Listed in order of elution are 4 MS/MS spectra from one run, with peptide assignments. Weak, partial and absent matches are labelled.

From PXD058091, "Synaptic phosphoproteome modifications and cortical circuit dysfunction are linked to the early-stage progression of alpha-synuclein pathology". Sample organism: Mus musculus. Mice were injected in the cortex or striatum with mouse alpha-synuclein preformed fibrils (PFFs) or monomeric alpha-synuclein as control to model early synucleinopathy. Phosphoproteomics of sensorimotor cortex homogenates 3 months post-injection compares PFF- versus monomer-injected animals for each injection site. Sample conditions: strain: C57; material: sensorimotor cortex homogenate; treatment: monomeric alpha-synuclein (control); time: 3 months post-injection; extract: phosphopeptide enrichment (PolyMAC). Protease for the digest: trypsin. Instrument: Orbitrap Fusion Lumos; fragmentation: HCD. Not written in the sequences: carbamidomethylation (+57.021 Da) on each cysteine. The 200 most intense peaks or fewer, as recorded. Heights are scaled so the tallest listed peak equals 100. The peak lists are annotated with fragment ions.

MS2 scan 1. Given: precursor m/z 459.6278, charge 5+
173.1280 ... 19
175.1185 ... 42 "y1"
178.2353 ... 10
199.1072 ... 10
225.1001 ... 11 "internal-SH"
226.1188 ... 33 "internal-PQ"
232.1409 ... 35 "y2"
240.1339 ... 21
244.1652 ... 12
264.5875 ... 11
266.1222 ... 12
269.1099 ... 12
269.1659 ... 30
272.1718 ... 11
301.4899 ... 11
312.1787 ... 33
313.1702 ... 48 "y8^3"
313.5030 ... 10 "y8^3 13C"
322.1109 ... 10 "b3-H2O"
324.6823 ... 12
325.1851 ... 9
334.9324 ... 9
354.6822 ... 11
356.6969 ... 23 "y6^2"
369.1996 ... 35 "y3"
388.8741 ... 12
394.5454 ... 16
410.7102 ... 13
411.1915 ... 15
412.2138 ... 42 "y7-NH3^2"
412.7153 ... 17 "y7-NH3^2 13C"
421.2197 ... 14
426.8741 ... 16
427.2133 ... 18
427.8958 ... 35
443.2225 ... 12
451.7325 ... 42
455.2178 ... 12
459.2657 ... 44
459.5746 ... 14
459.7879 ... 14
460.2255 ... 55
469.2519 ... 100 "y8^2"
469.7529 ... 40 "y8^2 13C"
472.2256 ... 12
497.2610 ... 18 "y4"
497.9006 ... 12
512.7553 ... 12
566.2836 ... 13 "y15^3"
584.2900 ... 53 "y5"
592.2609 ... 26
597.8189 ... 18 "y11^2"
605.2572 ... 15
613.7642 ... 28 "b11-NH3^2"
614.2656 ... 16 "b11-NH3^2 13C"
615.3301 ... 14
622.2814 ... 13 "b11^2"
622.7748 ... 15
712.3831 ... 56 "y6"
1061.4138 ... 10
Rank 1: DSHTRTTHYGSLPQKSQHGR via the M+1 peak
Match confidence: 99%
Monoisotopic mass: 2292.1108 Da | Organism: Mus musculus | Observed mass: 2293.103 Da (M+1 peak)

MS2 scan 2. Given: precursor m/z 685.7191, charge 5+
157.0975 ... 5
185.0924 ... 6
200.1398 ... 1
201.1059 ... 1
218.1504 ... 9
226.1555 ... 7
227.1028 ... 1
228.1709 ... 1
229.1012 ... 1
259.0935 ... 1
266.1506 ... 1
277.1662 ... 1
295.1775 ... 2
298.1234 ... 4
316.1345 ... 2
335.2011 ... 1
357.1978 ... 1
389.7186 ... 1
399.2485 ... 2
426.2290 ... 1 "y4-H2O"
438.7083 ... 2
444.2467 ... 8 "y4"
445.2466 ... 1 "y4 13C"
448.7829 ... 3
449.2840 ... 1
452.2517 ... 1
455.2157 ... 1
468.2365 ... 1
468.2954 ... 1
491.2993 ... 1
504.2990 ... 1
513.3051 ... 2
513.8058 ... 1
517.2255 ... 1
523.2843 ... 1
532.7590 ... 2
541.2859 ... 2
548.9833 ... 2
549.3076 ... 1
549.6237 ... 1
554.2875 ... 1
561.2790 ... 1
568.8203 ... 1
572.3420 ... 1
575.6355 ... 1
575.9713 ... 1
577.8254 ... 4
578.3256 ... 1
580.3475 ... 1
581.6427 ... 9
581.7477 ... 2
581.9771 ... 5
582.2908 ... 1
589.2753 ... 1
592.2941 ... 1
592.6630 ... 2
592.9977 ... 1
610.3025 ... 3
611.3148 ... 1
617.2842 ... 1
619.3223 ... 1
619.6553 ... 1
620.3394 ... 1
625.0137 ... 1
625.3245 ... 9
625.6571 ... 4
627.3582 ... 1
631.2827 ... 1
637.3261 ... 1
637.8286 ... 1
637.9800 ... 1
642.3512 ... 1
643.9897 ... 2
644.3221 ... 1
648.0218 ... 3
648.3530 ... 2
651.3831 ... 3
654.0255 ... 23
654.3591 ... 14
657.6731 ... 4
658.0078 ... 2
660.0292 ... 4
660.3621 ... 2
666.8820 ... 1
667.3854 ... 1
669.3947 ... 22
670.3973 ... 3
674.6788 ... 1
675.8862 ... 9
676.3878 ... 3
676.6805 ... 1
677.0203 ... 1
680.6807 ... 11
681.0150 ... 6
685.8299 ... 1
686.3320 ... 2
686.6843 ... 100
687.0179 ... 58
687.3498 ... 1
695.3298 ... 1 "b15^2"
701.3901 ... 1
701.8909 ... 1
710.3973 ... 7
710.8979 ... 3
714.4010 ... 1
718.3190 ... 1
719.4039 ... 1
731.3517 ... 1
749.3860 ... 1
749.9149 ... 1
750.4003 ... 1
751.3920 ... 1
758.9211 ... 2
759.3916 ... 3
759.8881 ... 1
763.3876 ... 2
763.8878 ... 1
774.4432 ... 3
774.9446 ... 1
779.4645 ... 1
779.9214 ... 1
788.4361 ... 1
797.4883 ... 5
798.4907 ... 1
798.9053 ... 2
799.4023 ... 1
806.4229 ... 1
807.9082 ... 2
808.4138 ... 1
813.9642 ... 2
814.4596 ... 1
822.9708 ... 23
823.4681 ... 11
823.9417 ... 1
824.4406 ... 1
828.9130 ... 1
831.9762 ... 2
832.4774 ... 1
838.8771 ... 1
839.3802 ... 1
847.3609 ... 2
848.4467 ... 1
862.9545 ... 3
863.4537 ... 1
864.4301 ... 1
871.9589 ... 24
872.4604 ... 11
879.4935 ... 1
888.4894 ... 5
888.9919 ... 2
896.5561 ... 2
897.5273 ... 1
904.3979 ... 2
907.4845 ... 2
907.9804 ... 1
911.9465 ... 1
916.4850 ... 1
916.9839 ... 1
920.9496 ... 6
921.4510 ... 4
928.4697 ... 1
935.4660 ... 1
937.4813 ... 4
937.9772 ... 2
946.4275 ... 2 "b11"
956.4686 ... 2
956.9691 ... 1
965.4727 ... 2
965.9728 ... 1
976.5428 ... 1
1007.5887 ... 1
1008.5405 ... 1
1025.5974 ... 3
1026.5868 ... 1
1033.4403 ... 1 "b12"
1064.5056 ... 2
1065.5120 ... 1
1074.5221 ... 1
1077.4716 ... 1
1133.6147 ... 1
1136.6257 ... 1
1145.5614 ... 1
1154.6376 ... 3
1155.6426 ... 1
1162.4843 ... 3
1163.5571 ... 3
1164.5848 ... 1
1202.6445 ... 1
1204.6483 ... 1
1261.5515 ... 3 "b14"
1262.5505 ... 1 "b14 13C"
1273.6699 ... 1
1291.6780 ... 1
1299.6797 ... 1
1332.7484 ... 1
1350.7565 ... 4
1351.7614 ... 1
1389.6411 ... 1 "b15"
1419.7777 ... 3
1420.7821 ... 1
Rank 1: NGNGTTSGIGSSVEKYIIDEDHMSFINNPNLT
Match confidence: 50%
Observed mass: 3423.559 Da

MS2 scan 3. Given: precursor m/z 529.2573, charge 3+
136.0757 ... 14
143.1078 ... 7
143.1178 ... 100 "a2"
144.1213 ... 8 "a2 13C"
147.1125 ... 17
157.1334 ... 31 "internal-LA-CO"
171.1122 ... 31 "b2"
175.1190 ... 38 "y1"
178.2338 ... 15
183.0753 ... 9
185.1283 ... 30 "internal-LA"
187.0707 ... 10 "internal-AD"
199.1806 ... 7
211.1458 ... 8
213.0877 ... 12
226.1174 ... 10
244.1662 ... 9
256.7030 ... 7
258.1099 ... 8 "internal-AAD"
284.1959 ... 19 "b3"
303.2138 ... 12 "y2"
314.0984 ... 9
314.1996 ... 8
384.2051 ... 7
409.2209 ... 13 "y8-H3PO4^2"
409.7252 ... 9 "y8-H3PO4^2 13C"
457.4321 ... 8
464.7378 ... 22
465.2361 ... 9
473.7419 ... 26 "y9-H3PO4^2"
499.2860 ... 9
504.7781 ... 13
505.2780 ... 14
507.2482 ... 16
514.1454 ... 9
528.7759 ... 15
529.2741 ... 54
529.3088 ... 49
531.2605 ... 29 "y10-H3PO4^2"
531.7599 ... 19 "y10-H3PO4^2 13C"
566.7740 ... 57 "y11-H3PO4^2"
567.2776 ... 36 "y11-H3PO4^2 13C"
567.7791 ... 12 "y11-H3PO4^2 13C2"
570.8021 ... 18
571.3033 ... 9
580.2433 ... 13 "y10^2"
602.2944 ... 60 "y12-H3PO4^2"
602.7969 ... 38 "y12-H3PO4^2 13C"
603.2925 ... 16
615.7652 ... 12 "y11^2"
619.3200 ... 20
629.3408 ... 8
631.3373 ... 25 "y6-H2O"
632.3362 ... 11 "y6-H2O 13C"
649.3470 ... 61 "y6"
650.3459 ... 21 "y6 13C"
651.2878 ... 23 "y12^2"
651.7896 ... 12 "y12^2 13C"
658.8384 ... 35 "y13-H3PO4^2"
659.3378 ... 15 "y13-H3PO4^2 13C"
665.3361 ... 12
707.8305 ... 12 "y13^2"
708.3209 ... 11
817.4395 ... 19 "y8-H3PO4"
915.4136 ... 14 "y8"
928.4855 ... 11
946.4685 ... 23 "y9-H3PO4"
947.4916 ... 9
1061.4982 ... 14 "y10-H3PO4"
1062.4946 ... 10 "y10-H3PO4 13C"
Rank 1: GILAADES(ph)VGSMAKR via the M+1 peak
Match confidence: 90%
Lower-ranked matches: GILAADESVGS(ph)MAKR via the M+1 peak, 5%
Monoisotopic mass: 1583.7379 Da | Organism: Mus musculus | Observed mass: 1584.750 Da (M+1 peak)

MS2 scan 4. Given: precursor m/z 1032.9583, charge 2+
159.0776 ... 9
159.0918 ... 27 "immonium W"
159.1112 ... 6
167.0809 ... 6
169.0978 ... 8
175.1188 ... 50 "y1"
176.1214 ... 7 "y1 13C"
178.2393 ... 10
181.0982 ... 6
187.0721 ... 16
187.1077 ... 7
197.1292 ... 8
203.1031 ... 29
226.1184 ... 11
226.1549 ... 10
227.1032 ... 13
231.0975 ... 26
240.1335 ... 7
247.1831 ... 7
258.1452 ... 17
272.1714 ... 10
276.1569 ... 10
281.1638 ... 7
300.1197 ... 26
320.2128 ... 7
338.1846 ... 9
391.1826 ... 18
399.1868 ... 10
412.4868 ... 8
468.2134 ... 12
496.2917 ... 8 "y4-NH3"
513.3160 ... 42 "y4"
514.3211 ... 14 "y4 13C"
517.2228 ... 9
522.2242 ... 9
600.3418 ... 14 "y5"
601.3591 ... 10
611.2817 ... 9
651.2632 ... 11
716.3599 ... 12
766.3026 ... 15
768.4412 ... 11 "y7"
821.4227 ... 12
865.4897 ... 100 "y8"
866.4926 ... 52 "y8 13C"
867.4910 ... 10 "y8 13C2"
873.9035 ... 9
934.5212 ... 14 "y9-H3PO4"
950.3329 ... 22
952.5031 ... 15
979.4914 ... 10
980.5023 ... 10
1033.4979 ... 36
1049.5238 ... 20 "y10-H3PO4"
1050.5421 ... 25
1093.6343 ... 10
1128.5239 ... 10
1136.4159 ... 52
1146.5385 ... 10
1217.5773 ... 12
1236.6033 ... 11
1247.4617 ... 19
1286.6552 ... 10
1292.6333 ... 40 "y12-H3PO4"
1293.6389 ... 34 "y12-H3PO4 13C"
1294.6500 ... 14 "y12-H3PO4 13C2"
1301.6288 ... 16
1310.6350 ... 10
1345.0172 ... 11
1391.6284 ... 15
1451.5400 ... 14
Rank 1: NSAGGTSVGWDS(ph)PPASPLQR via the M+1 peak
Match confidence: 60%
Observed mass: 2063.902 Da (M+1 peak)